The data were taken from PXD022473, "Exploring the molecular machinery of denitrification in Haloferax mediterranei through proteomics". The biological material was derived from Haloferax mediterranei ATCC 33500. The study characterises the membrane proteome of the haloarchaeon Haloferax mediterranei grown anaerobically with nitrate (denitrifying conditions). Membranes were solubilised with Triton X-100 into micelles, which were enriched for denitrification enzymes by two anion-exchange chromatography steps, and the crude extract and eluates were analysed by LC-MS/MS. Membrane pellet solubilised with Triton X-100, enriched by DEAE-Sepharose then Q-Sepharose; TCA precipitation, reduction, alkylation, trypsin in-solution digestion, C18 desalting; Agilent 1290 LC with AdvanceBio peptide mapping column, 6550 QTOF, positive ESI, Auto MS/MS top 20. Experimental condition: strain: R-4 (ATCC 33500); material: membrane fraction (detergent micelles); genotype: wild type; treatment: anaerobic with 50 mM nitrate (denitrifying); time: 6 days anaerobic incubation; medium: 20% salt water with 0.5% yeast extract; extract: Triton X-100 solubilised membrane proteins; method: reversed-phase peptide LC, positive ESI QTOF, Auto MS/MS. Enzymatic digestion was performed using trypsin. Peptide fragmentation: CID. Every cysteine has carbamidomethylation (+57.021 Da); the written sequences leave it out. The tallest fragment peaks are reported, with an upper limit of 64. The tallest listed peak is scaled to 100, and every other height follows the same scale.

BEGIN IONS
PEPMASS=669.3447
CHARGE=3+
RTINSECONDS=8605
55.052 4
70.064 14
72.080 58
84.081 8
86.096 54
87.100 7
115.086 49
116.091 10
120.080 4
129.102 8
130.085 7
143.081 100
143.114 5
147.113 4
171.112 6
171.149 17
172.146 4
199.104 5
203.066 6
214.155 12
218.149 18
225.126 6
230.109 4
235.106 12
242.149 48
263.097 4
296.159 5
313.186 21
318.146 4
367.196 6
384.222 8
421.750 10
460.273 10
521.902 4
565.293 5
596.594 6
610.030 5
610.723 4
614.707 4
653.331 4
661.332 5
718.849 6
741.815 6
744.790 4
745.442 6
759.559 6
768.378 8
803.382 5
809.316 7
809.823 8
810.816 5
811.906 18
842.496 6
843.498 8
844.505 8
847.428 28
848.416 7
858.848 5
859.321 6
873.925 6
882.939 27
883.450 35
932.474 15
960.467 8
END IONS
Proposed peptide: [Carbamyl]-VVAASVDTFLHYAEEIAK 85%
Modified residues: carbamylation on the N-terminus
Formula: C91H140N22O29
Error: -1.7 ppm
Intensity explained: 70%
Bond coverage: 11 of 17
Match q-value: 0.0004
From protein: Gas vesicle protein A (gvpA, P23761)
Taxon: Haloferax mediterranei
Measured neutral mass: 2005.012 Da
Order taken from the database: T8-L10, H11-E14, E15-I16
Matched peaks: Imm-V 72.080; Imm-K-NH3 84.081; Imm-L/I 86.096; Imm-L/I iso1 87.100; a1 115.086; a1 iso1 116.091; Imm-F 120.080; y1-H2O 129.102; y1-NH3 130.085; b1 143.081; y1 147.113; internal VA 171.112; a2 214.155; y2 218.149; internal YA 235.106; b2 242.149; b3 313.186; b4 384.222; y4 460.273; y11++ 661.332; y12++ 718.849; y13++ 768.378; y14-NH3++ 803.382; y14++ 811.906; y15++ 847.428; y16-H2O++ 873.925; y16++ 882.939; y17++ 932.474; y8 960.467